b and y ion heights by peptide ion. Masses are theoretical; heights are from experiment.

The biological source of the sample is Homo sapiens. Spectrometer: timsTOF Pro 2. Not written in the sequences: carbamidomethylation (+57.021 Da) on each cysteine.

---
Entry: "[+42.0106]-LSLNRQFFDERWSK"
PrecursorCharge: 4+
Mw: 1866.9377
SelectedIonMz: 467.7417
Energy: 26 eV
masses: [234.145,353.188,410.701,451.248,484.235,576.325,626.362,705.368,756.871,820.395]
heights: [57,16,60,65,58,100,61,44,54,52]
label: ["y2","y5^2","y6^2","b7^2","y7^2","y4","b5","y5","y11^2","y6"]

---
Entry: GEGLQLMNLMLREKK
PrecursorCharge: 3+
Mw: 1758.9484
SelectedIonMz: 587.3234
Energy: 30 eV
masses: [244.093,275.208,357.177,402.742,404.250,485.235,516.305,560.352,581.825,598.320,638.367,673.436,702.397,743.381,758.939,787.449,804.476,807.429,917.560,1031.603,1087.527,1162.644,1275.728]
heights: [24,24,34,33,19,25,39,24,100,25,71,36,97,7,27,50,28,26,24,23,28,21,19]
label: ["b3","y2","b4","y6^2","y3","b5","y8^2","y4","y9^2","b6","y10^2","y5","y11^2","b13^2","y12^2","y13^2","y6","b14^2","y7","y8","b10","y9","y10"]

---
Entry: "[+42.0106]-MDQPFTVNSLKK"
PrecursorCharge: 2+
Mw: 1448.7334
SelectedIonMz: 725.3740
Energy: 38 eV
masses: [661.265,688.435,789.483,936.551,1033.604,1062.456,1303.635]
heights: [57,26,67,42,100,28,71]
label: ["b5","y6","y7","y8","y9","b9","b11"]

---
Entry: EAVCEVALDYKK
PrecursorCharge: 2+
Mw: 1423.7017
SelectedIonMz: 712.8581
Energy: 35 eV
masses: [300.155,438.271,460.186,553.298,589.229,666.382,688.297,737.419,759.334,836.488,872.418,965.530,987.445,1125.561,1150.509,1224.629,1278.604]
heights: [53,50,47,57,19,89,100,30,30,49,12,32,35,46,12,33,32]
label: ["b3","y3","b4","y4","b5","y5","b6","y6","b7","y7","b8","y8","b9","y9","b10","y10","b11"]